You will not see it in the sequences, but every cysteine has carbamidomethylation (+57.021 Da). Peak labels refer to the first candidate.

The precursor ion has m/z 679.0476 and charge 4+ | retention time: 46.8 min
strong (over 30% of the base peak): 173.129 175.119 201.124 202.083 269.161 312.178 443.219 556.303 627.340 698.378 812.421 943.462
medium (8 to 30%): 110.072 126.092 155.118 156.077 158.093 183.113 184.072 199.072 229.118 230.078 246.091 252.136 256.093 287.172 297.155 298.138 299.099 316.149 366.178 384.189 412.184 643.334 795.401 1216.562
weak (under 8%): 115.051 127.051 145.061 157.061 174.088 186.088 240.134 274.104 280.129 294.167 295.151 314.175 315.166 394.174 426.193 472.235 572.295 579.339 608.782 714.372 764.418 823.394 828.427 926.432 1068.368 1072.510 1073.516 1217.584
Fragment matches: {"y1+ +R": 175.12, "y2+ +H": 312.18, "y3+ +M": 443.22, "y4+ +L": 556.30, "y5+ +A": 627.34, "y5++": 314.18, "y6+ +A": 698.38, "y7+ +N": 812.42, "y8+ +M": 943.46, "y8++": 472.24, "y9+ +E": 1072.51, "y11+ +GS": 1216.56, "y11++": 608.78, "y1-NH3+": 158.09, "y2-H2O+": 294.17, "y2-NH3+": 295.15, "y3-NH3+": 426.19, "y7-NH3+": 795.40, "y8-NH3+": 926.43, "int(GS-H2O)": 127.05, "int(GS)": 145.06, "int(SL-CO)": 173.13, "int(SL-H2O)": 183.11, "int(NA)": 186.09, "int(SL)": 201.12, "int(ND-CO)": 202.08, "int(LD)": 229.12, "int(ND)": 230.08, "int(MN)": 246.09, "int(GSE-H2O)": 256.09, "int(GSE)": 274.10, "int(SLD-H2O)": 298.14, "int(GLGS)": 315.17, "int(SLD)": 316.15, "imm H": 110.07, "y9+ 13C": 1073.52}
First choice: [Carbamyl]-GGSLDINDGHCGTGLGSEMNAALMHR
Estimated probability: 90%
Elemental formula: C107H173N37O40S3; Monoisotopic mass: 2712.1803 Da; Bond coverage: 10 of 25; Residues the ladder does not order: G1-L15, G16-S17

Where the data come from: Sample species: Homo sapiens. Digestion enzyme: trypsin. Fragmented using HCD.